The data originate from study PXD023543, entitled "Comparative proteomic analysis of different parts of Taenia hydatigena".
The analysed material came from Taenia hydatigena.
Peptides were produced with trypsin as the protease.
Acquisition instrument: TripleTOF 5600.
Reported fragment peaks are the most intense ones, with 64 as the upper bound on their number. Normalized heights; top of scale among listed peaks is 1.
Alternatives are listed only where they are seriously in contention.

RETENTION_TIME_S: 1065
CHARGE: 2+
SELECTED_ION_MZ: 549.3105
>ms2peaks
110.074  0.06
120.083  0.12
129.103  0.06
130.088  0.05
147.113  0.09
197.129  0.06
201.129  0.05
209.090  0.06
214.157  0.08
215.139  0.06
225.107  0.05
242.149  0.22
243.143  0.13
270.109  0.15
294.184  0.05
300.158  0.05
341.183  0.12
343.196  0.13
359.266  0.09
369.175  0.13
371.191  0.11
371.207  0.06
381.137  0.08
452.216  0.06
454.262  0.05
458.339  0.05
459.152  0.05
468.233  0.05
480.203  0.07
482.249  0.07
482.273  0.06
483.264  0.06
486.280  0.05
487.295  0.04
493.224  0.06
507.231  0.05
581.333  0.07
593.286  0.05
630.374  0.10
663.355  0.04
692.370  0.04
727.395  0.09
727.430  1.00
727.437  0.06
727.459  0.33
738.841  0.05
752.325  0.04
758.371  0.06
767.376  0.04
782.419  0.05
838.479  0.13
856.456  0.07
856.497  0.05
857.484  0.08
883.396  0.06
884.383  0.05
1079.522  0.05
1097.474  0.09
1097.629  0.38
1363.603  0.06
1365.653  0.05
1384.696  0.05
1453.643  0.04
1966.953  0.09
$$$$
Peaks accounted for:
ion	m/z
y1	147.11
y3	359.27
y4	458.34
y6	630.37
y7	727.44
b3	242.15
b4	371.19
y1-H2O	129.10
y1-NH3	130.09
y8-H2O	838.48
a3	214.16
a4	343.20
Peptide: AGLEPGDVIVK 99%
Chemical formula: C49H84N12O16
Calculated mass: 1096.6128 Da
Error: -5.8 ppm
Share of listed intensity explained: 19%
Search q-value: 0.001
Neutral mass: 1096.606 Da
Residues whose order the peaks leave open: A1-L3, G6-D7, I9-V10